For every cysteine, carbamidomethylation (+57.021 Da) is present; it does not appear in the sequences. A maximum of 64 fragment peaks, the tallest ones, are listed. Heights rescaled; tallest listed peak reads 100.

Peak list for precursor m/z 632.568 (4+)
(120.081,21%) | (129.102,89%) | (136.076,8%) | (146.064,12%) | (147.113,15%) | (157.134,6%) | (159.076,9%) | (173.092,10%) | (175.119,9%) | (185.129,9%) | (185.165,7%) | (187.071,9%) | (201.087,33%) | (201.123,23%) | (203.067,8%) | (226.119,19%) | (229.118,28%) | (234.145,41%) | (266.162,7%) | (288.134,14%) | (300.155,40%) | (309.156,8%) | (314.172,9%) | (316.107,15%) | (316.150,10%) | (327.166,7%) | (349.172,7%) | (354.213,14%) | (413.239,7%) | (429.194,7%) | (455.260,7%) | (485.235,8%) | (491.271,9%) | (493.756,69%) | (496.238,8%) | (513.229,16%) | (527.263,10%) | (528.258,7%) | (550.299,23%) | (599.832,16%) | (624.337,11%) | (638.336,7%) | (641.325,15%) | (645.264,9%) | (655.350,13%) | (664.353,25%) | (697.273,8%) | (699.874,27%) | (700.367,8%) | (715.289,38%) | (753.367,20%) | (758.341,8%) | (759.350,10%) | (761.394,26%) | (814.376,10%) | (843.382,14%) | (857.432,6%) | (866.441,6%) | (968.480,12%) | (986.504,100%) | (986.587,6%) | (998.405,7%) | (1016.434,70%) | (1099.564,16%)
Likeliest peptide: [Acetyl]-MKPGATGESDLAEVLPQHKFDSK (prob. 99%)
Formula: C110H175N29O37S; Calculated mass: 2526.2424 Da; Matched intensity: 79%; Bond coverage: 14 of 22; Protein match: Acyl-CoA dehydrogenase family member 11 (ACAD11, Q709F0); Taxon: Homo sapiens; Precursor neutral mass: 2526.243 Da
Assignments: {"147.11": "y1", "234.15": "y2", "349.17": "y3", "496.24": "y4", "624.34": "y5", "761.39": "y6", "986.50": "y8", "493.76": "y8 2+", "550.30": "y9 2+", "599.83": "y10 2+", "664.35": "y11 2+", "699.87": "y12 2+", "527.26": "b5", "814.38": "b8", "1016.43": "b10", "129.10": "y1-H2O", "655.35": "y11-H2O 2+", "146.06": "a1", "157.13": "internal LA-CO", "159.08": "internal TG", "173.09": "internal AT", "185.13": "internal LA", "187.07": "internal GE", "201.09": "internal AE", "201.12": "internal DL-CO", "203.07": "internal SD", "226.12": "internal PQ", "229.12": "internal DL", "266.16": "internal HK", "300.16": "internal DLA", "314.17": "internal LAE", "316.15": "internal SDL", "327.17": "internal PGAT", "354.21": "internal KPGA", "413.24": "internal LAEV", "429.19": "internal DLAE", "491.27": "internal PQHK", "513.23": "internal PGATGE", "528.26": "internal HKFD", "638.34": "internal PQHKF", "753.37": "internal PQHKFD", "120.08": "imm. F"}

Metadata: Organism: Homo sapiens. Proteolysis was carried out with trypsin. The peptide ions were fragmented by HCD.